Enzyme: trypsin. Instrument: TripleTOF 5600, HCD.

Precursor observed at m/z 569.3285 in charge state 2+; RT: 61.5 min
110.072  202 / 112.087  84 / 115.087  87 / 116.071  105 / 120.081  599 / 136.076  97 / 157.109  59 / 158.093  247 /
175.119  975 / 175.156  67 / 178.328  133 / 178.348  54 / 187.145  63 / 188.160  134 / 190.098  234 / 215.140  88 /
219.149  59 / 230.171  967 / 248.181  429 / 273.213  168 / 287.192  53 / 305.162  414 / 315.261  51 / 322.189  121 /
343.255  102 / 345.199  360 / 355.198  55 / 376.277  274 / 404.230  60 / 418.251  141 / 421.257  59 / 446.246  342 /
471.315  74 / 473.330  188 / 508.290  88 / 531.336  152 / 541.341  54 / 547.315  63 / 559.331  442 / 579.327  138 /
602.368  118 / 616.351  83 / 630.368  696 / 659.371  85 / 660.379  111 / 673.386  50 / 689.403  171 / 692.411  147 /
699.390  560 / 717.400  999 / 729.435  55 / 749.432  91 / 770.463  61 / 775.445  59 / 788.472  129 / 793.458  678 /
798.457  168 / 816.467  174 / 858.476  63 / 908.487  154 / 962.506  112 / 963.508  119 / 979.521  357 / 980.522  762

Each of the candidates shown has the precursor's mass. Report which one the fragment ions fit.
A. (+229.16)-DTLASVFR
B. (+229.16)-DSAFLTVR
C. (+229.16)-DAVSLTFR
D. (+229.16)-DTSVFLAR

Candidate A.

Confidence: 99%
Annotated peaks: 175.119 [y1] | 322.189 [y2] | 421.257 [y3] | 508.290 [y4] | 579.327 [y5] | 692.411 [y6] | 793.458 [y7] | 345.199 [b1] | 446.246 [b2] | 559.331 [b3] | 630.368 [b4] | 717.400 [b5] | 816.467 [b6] | 157.109 [y1-H2O] | 158.093 [y1-NH3] | 305.162 [y2-NH3] | 404.230 [y3-NH3] | 775.445 [y7-H2O] | 699.390 [b5-H2O] | 798.457 [b6-H2O] | 418.251 [a2] | 531.336 [a3] | 689.403 [a5] | 788.472 [a6] | 187.145 [int. TL-CO] | 215.140 [int. TL] | 112.087 [imm R-NH3] | 120.081 [imm F] | 230.171 [cleaved tag]